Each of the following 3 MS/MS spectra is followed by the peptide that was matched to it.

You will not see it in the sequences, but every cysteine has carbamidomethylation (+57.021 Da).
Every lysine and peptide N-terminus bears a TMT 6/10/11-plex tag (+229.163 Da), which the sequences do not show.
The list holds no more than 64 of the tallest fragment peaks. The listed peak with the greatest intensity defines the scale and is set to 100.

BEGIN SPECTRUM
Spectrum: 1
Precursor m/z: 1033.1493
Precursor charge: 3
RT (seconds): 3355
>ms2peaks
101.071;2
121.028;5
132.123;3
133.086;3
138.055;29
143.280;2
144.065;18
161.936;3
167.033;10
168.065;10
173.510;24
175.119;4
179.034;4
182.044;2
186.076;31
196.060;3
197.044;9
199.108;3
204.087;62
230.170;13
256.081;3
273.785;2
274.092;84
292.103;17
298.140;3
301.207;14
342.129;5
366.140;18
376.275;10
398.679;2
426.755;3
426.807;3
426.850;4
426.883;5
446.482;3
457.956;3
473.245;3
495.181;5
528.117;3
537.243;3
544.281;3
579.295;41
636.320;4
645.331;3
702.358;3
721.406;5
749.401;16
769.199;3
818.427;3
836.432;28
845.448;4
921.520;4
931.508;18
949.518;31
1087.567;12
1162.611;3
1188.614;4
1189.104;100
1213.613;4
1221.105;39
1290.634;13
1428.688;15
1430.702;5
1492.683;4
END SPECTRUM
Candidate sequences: {"AYDGLSLPEDIETVTASQM(+15.99)R plus O-linked sugar of composition HexNAc1Hex1NeuAc1 (+656.228 Da), site not determined": "fairly high"}
Fragment ions: 274.092 is NeuAc-H2O, 204.087 is HexNAc, 579.295 is b3, 1221.105 is Y0++, 949.518 is b7, 186.076 is HexNAc-H2O, 138.055 is HexNAc fragment, 836.432 is b6, 366.140 is HexHexNAc, 144.065 is HexNAc fragment, 931.508 is b7-H2O, 292.103 is NeuAc, 749.401 is b5, 1428.688 is y13-CH4SO, 301.207 is b1, 230.170 is intact tag, 1290.634 is b10, 1087.567 is y10-CH4SO, 168.065 is HexNAc-2H2O, 342.129 is int(PED), 721.406 is a5, 921.520 is a7, 636.320 is b4, 1492.683 is y13, 175.119 is y1, 845.448 is y8-CH4SO, 537.243 is y4, 473.245 is y4-CH4SO, 645.331 is y6-CH4SO, 818.427 is b6-H2O, 544.281 is y5-CH4SO, 101.071 is imm(Q)

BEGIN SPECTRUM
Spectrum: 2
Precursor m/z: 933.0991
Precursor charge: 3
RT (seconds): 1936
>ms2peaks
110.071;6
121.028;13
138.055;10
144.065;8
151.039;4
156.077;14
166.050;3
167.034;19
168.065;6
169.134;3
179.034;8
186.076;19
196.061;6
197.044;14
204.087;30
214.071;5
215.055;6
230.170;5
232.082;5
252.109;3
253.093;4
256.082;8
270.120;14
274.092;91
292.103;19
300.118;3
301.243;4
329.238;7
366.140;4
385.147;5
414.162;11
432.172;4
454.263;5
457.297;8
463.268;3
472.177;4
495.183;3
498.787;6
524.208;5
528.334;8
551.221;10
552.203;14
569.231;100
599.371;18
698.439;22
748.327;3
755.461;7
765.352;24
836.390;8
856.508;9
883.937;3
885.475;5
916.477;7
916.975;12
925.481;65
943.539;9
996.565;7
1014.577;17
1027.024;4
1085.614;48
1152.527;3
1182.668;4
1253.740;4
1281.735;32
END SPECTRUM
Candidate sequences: {"VQAAVGTSAAPVPSDNH with O-linked sugar of composition HexNAc1Hex1NeuAc2 (+947.323 Da); the site is not settled": "fairly high"}
Fragment ions: 569.231 is y5, 274.092 is NeuAc-H2O, 925.481 is Y0++, 1085.614 is b10, 1281.735 is b12, 204.087 is HexNAc, 765.352 is y7, 698.439 is b5, 186.076 is HexNAc-H2O, 292.103 is NeuAc, 599.371 is b4, 1014.577 is b9, 270.120 is y2, 156.077 is y1, 552.203 is y5-NH3, 414.162 is int(PSDN), 138.055 is HexNAc fragment, 551.221 is y5-H2O, 856.508 is b7, 943.539 is b8, 528.334 is b3, 144.065 is HexNAc fragment, 457.297 is b2, 836.390 is y8, 755.461 is b6, 329.238 is b1, 996.565 is b9-H2O, 110.071 is imm(H), 168.065 is HexNAc-2H2O, 385.147 is y3, 230.170 is intact tag, 1027.024 is Y1++, 1182.668 is b11, 301.243 is a1, 366.140 is HexHexNAc, 253.093 is y2-NH3, 1253.740 is a12, 472.177 is y4, 252.109 is y2-H2O, 1152.527 is y12, 300.118 is int(PSD), 748.327 is y7-NH3

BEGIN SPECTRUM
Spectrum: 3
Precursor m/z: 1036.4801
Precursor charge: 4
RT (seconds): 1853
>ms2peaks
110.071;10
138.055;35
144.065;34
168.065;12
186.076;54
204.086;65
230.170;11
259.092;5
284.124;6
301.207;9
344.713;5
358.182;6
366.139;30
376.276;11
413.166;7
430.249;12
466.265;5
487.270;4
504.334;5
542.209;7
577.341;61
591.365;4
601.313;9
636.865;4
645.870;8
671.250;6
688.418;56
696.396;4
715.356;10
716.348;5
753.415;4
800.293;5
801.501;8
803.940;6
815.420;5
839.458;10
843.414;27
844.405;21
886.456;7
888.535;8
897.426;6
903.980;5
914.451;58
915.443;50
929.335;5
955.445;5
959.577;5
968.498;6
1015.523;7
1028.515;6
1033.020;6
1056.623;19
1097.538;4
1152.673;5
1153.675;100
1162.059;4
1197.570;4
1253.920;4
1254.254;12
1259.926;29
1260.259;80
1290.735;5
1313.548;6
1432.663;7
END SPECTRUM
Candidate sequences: {"AEGNNQAPGEEEEEEEEATNTHPPASLPSQK plus O-linked sugar of composition HexNAc1Hex1 (+365.132 Da), site not determined": "fairly high"}
Fragment ions: 1153.675 is y9, 1260.259 is Y0+++ 13C, 204.086 is HexNAc, 577.341 is y9++, 914.451 is b7, 688.418 is y4, 186.076 is HexNAc-H2O, 138.055 is HexNAc fragment, 144.065 is HexNAc fragment, 366.139 is HexHexNAc, 1259.926 is Y0+++, 843.414 is b6, 1056.623 is y8, 430.249 is b2, 168.065 is HexNAc-2H2O, 230.170 is intact tag, 376.276 is y1, 715.356 is b5, 110.071 is imm(H), 839.458 is y14++, 301.207 is b1, 601.313 is b4, 645.870 is y10++, 888.535 is y6, 801.501 is y5, 413.166 is int(PGEE), 542.209 is int(PGEEE), 1432.663 is y24++, 886.456 is a7, 284.124 is int(PGE), 968.498 is y16++, 803.940 is y13++, 897.426 is b7-NH3, 671.250 is int(PGEEEE), 1033.020 is y17++, 1290.735 is y10, 903.980 is y15++, 259.092 is int(EE), 815.420 is a6, 504.334 is y2, 955.445 is y24+++, 959.577 is y7, 466.265 is int(PPASL), 344.713 is y4++, 1097.538 is y18++, 487.270 is b3, 753.415 is y12++, 591.365 is y3, 1197.570 is b10, 636.865 is y10-H2O++, 696.396 is y11++, 1162.059 is y19++

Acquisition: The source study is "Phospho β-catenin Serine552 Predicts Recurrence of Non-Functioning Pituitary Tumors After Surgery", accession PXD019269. organism=Homo sapiens. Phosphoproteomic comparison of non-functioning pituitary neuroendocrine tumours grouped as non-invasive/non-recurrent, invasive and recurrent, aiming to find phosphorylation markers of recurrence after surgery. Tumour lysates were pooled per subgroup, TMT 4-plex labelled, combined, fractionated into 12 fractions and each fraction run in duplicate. Protease for the digest: trypsin. For these measurements the instrument was LTQ Orbitrap and fragmentation was done by HCD.